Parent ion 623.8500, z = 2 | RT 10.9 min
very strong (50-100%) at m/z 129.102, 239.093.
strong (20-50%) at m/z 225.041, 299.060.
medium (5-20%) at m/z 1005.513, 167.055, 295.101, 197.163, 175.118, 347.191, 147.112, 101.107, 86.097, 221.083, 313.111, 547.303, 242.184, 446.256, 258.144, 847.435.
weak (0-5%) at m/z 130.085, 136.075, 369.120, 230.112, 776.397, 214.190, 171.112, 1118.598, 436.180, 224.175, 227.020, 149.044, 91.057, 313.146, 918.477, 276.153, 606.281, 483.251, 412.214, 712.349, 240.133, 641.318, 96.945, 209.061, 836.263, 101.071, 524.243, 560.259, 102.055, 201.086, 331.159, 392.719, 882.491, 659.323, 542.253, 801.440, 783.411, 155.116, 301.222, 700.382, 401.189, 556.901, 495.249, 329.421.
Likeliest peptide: KISAATQTVAEK
Est. probability: 99%
Not ruled out: none close
Mods: none
Elemental formula: C53H95N15O19
Calculated monoisotopic mass: 1245.6929 Da
Bond coverage: 9 of 11
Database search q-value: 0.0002
Protein: Putative Periplasmic chaperone Skp (NITMOv2_1689, A0A0K2GB62)
Location: 131-142
Species: Nitrospira moscoviensis
Precursor neutral mass: 1245.685 Da
Residues whose order the peaks leave open: A5-Q7
Peaks accounted for: 86.097 imm. L/I; 101.071 imm. Q; 101.107 a1; 102.055 imm. E; 129.102 y1-H2O; 130.085 y1-NH3; 147.112 y1; 214.190 a2; 224.175 b2-H2O; 230.112 internal SAA; 242.184 b2; 258.144 y2-H2O; 276.153 y2; 301.222 a3; 313.146 internal TQT-H2O; 331.159 internal TQT; 347.191 y3; 446.256 y4; 547.303 y5; 801.440 b8; 847.435 y8; 882.491 b9-H2O; 918.477 y9; 1005.513 y10; 1118.598 y11

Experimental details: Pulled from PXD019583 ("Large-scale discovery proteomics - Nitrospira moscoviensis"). The biological material was derived from Nitrospira moscoviensis. Deep discovery proteomics of the nitrite-oxidizing bacterium Nitrospira moscoviensis grown on nitrite in a membrane bioreactor, to confirm expression of a genome-scale metabolic model. A soluble/whole-cell protein digest was split into 8 high pH reversed-phase fractions, and a membrane protein fraction was digested with five protease schemes; each was injected in duplicate. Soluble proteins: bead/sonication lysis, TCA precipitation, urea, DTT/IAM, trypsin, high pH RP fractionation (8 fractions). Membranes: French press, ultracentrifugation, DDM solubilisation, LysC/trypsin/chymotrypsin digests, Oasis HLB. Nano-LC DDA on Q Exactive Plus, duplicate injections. Sample conditions: run type: fraction series; strain: M-1; genome: NZ_CP011801.1; material: cells; medium: NOB mineral salts medium with nitrite; setting: membrane bioreactor, steady state; extract: soluble protein fraction, high pH reversed-phase fractionated; fraction: high pH fraction 2. Protease for the digest: trypsin.